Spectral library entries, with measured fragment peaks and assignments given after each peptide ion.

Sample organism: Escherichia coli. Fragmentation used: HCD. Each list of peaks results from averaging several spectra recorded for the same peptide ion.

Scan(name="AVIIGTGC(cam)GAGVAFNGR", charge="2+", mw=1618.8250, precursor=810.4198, moz=np.array([1223.558,284.197,1065.486,143.118,720.382,848.441,564.289,270.181,1336.650,195.088,1166.537,1008.471,199.181,129.102,239.175,493.251,175.119,527.284,308.171,120.081,1205.549,1113.506,290.162,1250.663,147.113,791.419,227.175,346.183,171.150,197.129,159.092,407.242,136.076,232.141,663.361,397.283,226.118]), rel=np.array([100,73,42,40,38,37,36,31,26,26,24,23,21,19,19,19,18,17,17,15,15,15,13,13,12,12,11,11,11,10,10,10,10,9,9,9,7]), label=["y13","b3","y11","a2","y7","y9","y5","","y14","","y12","y10","internal II-CO","","","y4","y1","","","imm. F","y13-H2O","","","","","y8","internal II","y3","","","","","","y2","y6","b4",""])
Conf.: confident